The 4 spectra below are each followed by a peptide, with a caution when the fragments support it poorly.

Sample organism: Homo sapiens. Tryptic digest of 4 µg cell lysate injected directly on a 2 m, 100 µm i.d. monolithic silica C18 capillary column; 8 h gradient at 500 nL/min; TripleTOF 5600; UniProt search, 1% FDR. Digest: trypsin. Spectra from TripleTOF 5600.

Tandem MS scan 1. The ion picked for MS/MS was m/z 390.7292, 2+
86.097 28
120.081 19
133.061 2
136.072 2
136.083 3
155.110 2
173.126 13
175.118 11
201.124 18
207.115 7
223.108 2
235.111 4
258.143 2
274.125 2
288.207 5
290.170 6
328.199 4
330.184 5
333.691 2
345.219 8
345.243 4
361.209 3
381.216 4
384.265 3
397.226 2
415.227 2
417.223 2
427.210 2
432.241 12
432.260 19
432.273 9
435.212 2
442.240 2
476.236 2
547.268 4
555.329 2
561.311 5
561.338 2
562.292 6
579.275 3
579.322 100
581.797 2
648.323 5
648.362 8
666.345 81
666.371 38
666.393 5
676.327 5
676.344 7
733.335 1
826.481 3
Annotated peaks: nothing assigned
Peptide call: unknown

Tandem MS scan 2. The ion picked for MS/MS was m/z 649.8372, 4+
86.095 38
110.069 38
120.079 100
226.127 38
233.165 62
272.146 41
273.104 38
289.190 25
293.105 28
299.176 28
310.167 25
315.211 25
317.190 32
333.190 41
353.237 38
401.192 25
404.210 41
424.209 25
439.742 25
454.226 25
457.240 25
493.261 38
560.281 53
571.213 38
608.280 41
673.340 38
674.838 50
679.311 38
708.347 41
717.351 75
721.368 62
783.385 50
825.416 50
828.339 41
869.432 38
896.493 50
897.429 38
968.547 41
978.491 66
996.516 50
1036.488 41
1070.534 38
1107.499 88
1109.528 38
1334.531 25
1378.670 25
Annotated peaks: nothing assigned
Peptide call: unidentified

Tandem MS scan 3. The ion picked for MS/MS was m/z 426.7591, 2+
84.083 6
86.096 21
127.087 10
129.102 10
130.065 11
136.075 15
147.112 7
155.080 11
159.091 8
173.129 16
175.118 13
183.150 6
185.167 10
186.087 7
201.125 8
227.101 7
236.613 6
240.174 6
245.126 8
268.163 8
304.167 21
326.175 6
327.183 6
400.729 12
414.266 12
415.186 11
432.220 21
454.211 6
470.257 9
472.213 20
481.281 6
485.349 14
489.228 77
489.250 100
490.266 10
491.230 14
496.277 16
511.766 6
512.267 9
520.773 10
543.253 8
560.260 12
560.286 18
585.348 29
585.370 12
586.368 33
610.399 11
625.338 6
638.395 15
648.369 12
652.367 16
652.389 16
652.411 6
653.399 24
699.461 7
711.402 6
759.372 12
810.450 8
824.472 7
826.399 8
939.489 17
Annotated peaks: nothing assigned
Peptide call: no confident match

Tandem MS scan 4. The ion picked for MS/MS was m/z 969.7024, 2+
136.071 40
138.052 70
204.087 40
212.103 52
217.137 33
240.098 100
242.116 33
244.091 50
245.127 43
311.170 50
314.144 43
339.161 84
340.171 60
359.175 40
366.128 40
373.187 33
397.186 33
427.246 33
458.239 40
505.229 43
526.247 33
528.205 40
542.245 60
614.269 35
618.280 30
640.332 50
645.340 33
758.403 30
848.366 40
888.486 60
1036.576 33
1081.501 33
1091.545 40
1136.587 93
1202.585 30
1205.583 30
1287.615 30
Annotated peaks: nothing assigned
Peptide call: none found